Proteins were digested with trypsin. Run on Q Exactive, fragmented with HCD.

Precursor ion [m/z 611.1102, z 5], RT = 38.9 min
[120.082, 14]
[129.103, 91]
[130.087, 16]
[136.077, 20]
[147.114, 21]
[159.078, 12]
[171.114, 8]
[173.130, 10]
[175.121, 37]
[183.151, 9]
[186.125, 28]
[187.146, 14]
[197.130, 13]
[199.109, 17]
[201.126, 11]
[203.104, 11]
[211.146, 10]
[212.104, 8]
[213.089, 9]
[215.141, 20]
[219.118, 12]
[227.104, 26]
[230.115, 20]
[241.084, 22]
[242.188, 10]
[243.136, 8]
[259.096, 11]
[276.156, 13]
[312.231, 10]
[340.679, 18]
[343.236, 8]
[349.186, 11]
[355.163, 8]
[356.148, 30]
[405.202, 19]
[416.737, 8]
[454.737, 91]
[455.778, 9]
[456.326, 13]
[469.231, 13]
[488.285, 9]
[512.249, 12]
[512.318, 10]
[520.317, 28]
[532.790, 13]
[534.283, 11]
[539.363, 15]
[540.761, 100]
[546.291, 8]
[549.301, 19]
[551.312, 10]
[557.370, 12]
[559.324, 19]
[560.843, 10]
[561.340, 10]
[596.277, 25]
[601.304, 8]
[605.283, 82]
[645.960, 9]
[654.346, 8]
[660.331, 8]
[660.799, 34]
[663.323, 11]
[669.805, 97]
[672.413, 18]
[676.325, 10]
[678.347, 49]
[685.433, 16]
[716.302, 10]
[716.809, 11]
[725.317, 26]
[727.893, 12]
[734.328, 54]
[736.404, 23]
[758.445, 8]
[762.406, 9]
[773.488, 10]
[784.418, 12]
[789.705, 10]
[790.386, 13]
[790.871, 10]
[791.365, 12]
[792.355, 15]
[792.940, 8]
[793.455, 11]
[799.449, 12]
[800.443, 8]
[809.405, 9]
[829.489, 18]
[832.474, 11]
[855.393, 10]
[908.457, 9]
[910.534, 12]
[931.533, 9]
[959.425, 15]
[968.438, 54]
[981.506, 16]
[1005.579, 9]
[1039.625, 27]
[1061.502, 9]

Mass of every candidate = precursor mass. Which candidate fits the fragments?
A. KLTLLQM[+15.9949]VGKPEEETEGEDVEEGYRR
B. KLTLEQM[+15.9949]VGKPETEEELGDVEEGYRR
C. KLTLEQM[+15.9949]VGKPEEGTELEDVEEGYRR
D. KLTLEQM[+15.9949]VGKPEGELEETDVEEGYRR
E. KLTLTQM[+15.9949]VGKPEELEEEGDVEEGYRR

E: KLTLTQM[+15.9949]VGKPEELEEEGDVEEGYRR. The counts of b and y ions that match are 14 for A, 16 for B, 12 for C, 12 for D and 28 for E.

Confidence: confident, 99%
Assignments: 175.12 y1 +R; 551.31 y4 +GYR; 276.16 y4++; 340.68 y5++ +E; 809.41 y6 +E; 405.20 y6++; 908.46 y7 +V; 454.74 y7++; 512.25 y8++ +D; 540.76 y9++ +G; 605.28 y10++ +E; 669.81 y11++ +E; 734.33 y12++ +E; 790.87 y13++ +L; 855.39 y14++ +E; 968.44 y16++ +PE; 645.96 y16+++; 789.71 y20+++; 242.19 b2 +KL; 343.24 b3 +T; 456.33 b4 +L; 557.37 b5 +T; 685.43 b6 +Q; 832.47 b7 +M[+15.9949]; 416.74 b7++; 931.53 b8 +V; 736.40 b13++; 792.94 b14++ +L; 534.28 y4-NH3; 663.32 y5-NH3; 596.28 y10-H2O++; 660.80 y11-H2O++; 725.32 y12-H2O++; 959.43 y16-H2O++; 539.36 b5-H2O; 727.89 b13-NH3++; 784.42 b14-NH3++; 186.13 internal GK; 187.15 internal LT-CO; 197.13 internal LT-H2O; 199.11 internal PE-CO; 212.10 internal TQ-H2O; 215.14 internal LT; 227.10 internal PE; 230.12 internal TQ; 241.08 internal EE-H2O; 243.14 internal EL; 259.10 internal EE; 356.15 internal PEE; 469.23 internal PEEL; 136.08 imm. Y